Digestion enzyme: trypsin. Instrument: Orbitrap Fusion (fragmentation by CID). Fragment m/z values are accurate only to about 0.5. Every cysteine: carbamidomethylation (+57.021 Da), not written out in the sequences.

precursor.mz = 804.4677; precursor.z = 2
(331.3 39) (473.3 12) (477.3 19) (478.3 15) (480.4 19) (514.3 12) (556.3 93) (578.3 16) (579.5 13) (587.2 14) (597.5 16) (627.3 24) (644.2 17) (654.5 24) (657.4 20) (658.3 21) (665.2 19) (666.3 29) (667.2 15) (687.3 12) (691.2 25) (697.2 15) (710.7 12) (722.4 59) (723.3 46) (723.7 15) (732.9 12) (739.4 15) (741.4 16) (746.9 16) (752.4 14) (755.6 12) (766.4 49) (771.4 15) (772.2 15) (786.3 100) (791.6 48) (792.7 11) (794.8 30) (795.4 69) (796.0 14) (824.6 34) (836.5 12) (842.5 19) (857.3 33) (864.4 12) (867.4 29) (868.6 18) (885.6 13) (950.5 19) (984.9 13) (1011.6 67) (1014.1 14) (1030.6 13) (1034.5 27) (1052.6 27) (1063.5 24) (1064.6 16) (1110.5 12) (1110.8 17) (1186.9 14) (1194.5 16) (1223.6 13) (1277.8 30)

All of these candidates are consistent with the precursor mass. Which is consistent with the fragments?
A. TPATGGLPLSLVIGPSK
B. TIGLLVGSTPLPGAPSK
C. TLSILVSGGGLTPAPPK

B (TIGLLVGSTPLPGAPSK).

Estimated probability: 0.99
Peaks accounted for:
331.3,y3
556.3,y6
766.4,y8
867.4,y9
1011.6,y11
1110.8,y12
1223.6,y13
597.5,b6
654.5,b7
741.4,b8
842.5,b9
1052.6,b11
1277.8,b14
480.4,b5-H2O
824.6,b9-H2O
795.4,precursor-H2O 2+
868.6,y9 isotope